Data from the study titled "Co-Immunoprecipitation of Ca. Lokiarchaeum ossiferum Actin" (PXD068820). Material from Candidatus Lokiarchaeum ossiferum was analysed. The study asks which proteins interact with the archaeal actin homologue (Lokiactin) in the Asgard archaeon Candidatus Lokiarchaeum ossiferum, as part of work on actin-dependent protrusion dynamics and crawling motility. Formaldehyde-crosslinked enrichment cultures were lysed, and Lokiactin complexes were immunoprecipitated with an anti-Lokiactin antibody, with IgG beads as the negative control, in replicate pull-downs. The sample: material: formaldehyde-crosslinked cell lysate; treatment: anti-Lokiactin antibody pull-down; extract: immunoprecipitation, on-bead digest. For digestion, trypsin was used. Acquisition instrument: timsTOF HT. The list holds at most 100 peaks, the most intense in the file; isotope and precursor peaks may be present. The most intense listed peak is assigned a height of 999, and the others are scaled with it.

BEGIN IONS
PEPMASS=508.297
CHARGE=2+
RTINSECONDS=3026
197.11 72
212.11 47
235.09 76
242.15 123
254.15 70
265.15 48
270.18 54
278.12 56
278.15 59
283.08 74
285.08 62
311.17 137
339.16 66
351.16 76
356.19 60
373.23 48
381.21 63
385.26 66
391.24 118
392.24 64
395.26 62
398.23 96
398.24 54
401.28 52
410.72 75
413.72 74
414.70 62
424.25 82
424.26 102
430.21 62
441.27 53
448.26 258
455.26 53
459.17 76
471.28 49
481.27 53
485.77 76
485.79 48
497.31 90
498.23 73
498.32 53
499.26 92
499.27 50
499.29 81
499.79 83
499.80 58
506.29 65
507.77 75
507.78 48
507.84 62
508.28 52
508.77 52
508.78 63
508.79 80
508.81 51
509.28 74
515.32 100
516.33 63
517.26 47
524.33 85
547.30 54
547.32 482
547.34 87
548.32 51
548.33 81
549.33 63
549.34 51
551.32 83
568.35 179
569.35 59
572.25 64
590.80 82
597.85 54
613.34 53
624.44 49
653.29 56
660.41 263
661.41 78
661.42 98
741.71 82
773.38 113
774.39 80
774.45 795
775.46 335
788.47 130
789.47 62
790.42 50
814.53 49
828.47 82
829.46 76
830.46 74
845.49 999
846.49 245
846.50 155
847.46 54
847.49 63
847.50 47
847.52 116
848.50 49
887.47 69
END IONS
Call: GLANLVGIMK
Conf.: firm
Runners-up: none
Share of listed intensity explained: 44%; Backbone bonds with an ion: 7 of 9; Organism: Candidatus Lokiarchaeum
Peak annotations: [(242.15, "b(3)"), (278.15, "y(2)"), (339.16, "b(4)-NH3"), (356.19, "b(4)"), (391.24, "y(3)"), (392.24, "y(3) isotope"), (398.24, "ANLV internal"), (448.26, "y(4)"), (471.28, "y(9)-NH3++"), (499.29, "prec-H2O++"), (499.79, "prec-NH3++"), (547.32, "y(5)"), (548.32, "y(5) isotope"), (551.32, "b(6)-NH3"), (568.35, "b(6)"), (569.35, "b(6) isotope"), (660.41, "y(6)"), (661.41, "y(6) isotope"), (774.45, "y(7)"), (775.46, "y(7) isotope"), (828.47, "y(8)-NH3"), (845.49, "y(8)")]